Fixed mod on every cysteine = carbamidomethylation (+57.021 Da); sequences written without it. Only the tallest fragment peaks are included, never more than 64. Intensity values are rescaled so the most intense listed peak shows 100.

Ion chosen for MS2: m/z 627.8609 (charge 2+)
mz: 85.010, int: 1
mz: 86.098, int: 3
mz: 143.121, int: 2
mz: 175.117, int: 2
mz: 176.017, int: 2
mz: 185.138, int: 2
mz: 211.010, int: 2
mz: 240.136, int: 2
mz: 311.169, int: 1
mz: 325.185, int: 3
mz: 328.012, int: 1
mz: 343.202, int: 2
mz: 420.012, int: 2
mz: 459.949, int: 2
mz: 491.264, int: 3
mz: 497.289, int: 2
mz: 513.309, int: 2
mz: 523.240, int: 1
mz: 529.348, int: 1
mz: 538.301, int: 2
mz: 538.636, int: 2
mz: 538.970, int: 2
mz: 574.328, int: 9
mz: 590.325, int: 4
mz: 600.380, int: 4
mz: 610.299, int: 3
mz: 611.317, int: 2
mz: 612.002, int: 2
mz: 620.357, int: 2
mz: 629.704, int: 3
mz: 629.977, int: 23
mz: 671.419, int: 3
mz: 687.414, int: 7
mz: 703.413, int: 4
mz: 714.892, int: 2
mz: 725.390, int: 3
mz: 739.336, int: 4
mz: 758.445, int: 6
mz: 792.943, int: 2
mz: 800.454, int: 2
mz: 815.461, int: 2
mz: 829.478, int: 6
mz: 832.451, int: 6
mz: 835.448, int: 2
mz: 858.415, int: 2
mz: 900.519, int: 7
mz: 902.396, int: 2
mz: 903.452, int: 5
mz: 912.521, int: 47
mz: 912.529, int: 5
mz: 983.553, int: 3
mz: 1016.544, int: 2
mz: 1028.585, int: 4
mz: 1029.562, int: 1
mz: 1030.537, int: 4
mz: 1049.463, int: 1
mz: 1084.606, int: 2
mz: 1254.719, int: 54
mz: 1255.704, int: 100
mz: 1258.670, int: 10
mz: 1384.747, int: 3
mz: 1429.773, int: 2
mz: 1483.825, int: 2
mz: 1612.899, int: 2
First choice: GLTAPQLGSAAIR, good, 90%
PTMs: none | Elemental formula: C54H95N17O17 | Theoretical neutral mass: 1253.7092 Da | Mass error: -1.5 ppm | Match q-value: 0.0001 | Precursor neutral mass: 1253.707 Da | Stretches of unproven order: G1-L2, G8-I12
Fragment assignments: imm. L/I 86.10; y1 175.12; b4-H2O 325.19; b4 343.20; y6 574.33; y7 687.41; y8 815.46; y9 912.53; y10 983.55; y11 1084.61

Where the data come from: The analysed material came from Pseudomonas fluorescens. Sample conditions: material: cells; medium: BHI broth; time: 24 h growth; extract: whole-cell lysate, tryptic digest. Proteolysis: trypsin. Which instrument? TripleTOF 6600.